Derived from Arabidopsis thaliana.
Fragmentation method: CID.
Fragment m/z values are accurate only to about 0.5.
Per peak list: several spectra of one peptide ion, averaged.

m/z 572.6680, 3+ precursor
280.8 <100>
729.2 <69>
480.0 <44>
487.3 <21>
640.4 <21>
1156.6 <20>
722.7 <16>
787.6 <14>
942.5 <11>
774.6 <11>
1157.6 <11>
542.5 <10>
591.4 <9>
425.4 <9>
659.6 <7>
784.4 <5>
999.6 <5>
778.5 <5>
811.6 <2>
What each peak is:
280.8 y3++
774.6 y5
729.2 y11++
487.3 b3
942.5 b7
1156.6 b9
542.5 y3-H2O
811.6 b6-H2O
1157.6 b9 isotope
Match: (itraq4)-DINVENLVDLRK(itraq4) - strong
Modified residues: an iTRAQ 4-plex tag on the N-terminus and an iTRAQ 4-plex tag on K12 | Intensity explained: 65% | Backbone bonds with an ion: 4 of 11 | Species: Arabidopsis thaliana | Order not shown by the fragments: I2-N3, V4-L7, V8-D9, L10-K12